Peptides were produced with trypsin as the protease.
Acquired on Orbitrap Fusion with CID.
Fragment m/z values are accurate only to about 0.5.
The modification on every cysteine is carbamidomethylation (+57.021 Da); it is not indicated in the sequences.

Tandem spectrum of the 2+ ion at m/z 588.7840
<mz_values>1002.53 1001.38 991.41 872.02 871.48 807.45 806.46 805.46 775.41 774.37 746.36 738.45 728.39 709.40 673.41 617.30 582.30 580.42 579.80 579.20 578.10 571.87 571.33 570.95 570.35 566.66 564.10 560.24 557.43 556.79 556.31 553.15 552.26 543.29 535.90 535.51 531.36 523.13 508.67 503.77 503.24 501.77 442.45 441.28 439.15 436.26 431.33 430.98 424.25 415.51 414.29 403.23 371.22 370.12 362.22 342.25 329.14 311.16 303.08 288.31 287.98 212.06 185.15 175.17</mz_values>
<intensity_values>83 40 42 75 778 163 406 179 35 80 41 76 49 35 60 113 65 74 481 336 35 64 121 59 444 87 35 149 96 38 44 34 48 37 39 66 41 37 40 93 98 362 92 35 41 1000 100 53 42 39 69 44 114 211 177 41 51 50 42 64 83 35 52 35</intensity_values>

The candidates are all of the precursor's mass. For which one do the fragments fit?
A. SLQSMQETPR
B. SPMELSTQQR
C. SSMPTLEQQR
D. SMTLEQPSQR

Candidate C.

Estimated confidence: 99%
Peak annotations: {"287.98": "b3-H2O", "303.08": "y2", "403.23": "b4", "414.29": "y3-NH3", "431.33": "y3", "436.26": "y7^2", "501.77": "y8^2", "543.29": "y4-NH3", "560.24": "y4", "579.80": "parent-H2O^2", "617.30": "b6", "673.41": "y5", "728.39": "b7-H2O", "746.36": "b7", "774.37": "y6", "775.41": "y6 13C", "871.48": "y7", "1002.53": "y8 or b9"}